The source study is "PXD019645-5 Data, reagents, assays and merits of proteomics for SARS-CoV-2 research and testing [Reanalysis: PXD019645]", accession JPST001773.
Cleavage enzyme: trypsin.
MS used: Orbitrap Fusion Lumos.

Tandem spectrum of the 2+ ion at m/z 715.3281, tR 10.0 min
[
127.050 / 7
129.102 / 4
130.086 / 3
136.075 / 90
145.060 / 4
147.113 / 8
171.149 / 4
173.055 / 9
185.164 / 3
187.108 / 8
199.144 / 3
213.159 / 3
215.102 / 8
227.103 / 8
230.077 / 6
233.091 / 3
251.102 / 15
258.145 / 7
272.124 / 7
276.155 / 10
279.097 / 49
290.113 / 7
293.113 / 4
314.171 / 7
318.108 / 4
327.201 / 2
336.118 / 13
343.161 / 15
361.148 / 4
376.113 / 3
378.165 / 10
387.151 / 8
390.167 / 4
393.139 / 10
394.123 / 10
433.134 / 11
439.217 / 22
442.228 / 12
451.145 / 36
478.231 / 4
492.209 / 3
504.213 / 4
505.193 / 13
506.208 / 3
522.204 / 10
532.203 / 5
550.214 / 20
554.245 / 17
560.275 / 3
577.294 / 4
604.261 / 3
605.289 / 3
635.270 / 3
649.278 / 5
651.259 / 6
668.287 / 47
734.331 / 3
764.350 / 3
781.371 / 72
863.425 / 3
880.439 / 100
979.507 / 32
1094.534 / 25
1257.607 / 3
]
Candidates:
  GDYDVVINDYEK (very high)
Modified residues: none
Elemental formula: C63H92N14O24
Theoretical neutral mass: 1428.6409 Da
Mass error: +0.5 ppm
Explained intensity: 87%
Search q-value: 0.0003
Order not fixed by the main ion series: G1-D2
Interpreted peaks:
| m/z | ion |
|---|---|
| 147.113 | y1 |
| 276.155 | y2 |
| 439.217 | y3 |
| 554.245 | y4 |
| 668.287 | y5 |
| 781.371 | y6 |
| 880.439 | y7 |
| 979.507 | y8 |
| 1094.534 | y9 |
| 1257.607 | y10 |
| 173.055 | b2 |
| 336.118 | b3 |
| 451.145 | b4 |
| 550.214 | b5 |
| 649.278 | b6 |
| 129.102 | y1-18 |
| 130.086 | y1-17 |
| 258.145 | y2-18 |
| 651.259 | y5-17 |
| 764.350 | y6-17 |
| 318.108 | b3-18 |
| 433.134 | b4-18 |
| 532.203 | b5-18 |
| 145.060 | a2 |
| 171.149 | int. VV-28 |
| 185.164 | int. VI-28 |
| 187.108 | int. DV-28 |
| 199.144 | int. VV |
| 213.159 | int. VI |
| 215.102 | int. DV |
| 230.077 | int. ND |
| 251.102 | int. DY-28 |
| 279.097 | int. DY |
| 293.113 | int. YE |
| 314.171 | int. DVV |
| 327.201 | int. VIN |
| 343.161 | int. IND |
| 378.165 | int. YDV |
| 393.139 | int. NDY |
| 394.123 | int. DYD |
| 442.228 | int. VIND |
| 136.075 | Y immonium |